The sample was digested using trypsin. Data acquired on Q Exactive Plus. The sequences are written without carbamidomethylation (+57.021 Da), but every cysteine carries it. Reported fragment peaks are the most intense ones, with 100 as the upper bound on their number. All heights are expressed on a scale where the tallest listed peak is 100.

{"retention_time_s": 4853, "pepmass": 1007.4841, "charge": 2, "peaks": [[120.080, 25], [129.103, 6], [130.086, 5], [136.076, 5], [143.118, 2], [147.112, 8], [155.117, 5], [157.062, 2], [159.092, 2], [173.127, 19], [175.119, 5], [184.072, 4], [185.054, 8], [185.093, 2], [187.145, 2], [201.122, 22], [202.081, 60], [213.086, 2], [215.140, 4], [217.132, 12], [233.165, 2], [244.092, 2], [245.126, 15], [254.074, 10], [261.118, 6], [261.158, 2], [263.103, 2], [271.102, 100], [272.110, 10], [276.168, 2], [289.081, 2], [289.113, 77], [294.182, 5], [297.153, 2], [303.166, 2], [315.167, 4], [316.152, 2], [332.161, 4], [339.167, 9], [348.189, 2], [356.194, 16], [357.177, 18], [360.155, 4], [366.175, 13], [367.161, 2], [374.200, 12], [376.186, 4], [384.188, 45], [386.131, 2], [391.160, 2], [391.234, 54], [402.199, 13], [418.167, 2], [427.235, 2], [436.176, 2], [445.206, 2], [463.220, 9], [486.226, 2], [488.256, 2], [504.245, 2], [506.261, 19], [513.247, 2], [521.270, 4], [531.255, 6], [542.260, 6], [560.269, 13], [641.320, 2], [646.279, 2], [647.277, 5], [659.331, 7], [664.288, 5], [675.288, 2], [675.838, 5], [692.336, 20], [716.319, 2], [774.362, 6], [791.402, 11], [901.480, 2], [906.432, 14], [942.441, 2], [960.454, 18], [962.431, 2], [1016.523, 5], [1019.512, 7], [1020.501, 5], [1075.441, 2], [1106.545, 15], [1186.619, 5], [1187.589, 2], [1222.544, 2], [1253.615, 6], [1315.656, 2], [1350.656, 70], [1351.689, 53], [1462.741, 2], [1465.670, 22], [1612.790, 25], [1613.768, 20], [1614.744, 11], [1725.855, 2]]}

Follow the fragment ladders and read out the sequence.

Precursor record: m/z 1007.4841 | charge 2+ | neutral mass 2012.954 Da.

Stepping through the y ions from the C-terminus, beginning from water plus a proton (19.018):
y1 147.112: +128.094 = K
y2 294.182: +147.070 = F
y3 391.234: +97.052 = P
y4 506.261: +115.027 = D
y5 692.336: +186.075 = W
y6 791.402: +99.066 = V
y7 906.432: +115.030 = D
y8 1019.512: +113.080 = L/I
y9 1106.545: +87.033 = S
y10 1253.615: +147.070 = F
y11 1350.656: +97.041 = P
y 1725.855: +375.199 = residues left unassigned
From the last y ion to the whole peptide (MH+): 288.11 = a mass that would fit C(+57.02) + K, or C(+57.02) + Q

In the b series, reading runs from the N-terminus and begins at a proton (1.007):
b2 202.081: +201.074 = a mass that would fit N + S
b3 289.113: +87.032 = S
b4 402.199: +113.086 = L/I
b6 664.288: +262.089 = a mass that would fit D + F, or M + M

These steps get as far as [201.074]SL[262.089]PFSLDVWDPFK, leaving the gaps open. L = Leu or Ile.

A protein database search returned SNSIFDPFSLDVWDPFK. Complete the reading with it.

The gap of 201.074 is SN, calculated 201.075.
The gap of 262.089 is FD, calculated 262.095.
Total: 2012.952 Da calculated, 2012.954 Da from the precursor.

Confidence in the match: firm, 99%
Fragment annotation:
imm F: 120.080
y1-H2O: 129.103
y1-NH3: 130.086
y1: 147.112
imm W: 159.092
int. SI-CO: 173.127
b2-H2O: 184.072
b2-NH3: 185.054
int. DP-CO: 185.093
int. SI: 201.122
b2: 202.081
int. DP: 213.086
int. PF-CO: 217.132
int. IF-CO: 233.165
int. PF: 245.126
a3: 261.118
int. IF: 261.158
int. FD: 263.103
b3-H2O: 271.102
y2-H2O: 276.168
b3: 289.113
y2: 294.182
int. NSI-H2O: 297.153
int. NSI: 315.167
int. SLD: 316.152
int. PFS: 332.161
int. SIF: 348.189
int. FDP: 360.155
y3-NH3: 374.200
int. IFD: 376.186
b4-H2O: 384.188
y3: 391.234
b4: 402.199
int. SIFD: 463.220
y4-H2O: 488.256
y4: 506.261
b5-H2O: 531.255
int. PFSLD: 560.269
b6-H2O: 646.279
b6-NH3: 647.277
b6: 664.288
y11++: 675.838
y5: 692.336
y6: 791.402
y7: 906.432
y8: 1019.512
y9: 1106.545
y10: 1253.615
y11: 1350.656
y13: 1612.790
y14: 1725.855